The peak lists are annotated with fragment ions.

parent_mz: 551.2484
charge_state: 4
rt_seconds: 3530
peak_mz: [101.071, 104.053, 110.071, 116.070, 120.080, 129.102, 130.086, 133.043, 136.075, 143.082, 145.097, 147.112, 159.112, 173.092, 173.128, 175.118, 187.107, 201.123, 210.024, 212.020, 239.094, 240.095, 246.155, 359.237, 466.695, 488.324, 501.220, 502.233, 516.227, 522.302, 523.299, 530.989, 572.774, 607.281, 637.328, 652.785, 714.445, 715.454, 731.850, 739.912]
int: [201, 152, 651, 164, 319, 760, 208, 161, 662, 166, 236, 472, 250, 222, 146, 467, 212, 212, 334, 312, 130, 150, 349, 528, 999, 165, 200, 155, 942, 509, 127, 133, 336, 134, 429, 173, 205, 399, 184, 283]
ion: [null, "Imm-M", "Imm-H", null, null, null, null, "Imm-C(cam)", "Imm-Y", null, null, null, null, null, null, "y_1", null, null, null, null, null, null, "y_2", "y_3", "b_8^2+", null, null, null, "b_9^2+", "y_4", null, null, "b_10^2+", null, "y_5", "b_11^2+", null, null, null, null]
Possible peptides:
* HGEELNHDVIC(+57.02)NM(+15.99)DYLAR [confident]
Modified residues: carbamidomethylation on C11 and oxidation on M13
Elemental formula: C91H140N28O32S2
Mass error: +0.7 ppm
Explained intensity: 50%
Protein match: sterol 14alpha-demethylase (AXG93_2035s1310, A0A176VPB2)
Protein's organism: Marchantia polymorpha
Precursor neutral mass: 2200.964 Da
Order taken from the database: H1-D8, N12-M13

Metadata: The sample under study is from Marchantia polymorpha. Recorded for this sample: run type: fraction series; material: thallus with rhizoids; pooled conditions: Tak-1, Tak-2, Mpfer-1, Mpmri-1; extract: strong cation exchange fractionation; fraction: SCX fraction 8. The proteins underwent trypsin digestion. For these measurements the instrument was Q Exactive Plus and fragmentation was done by HCD.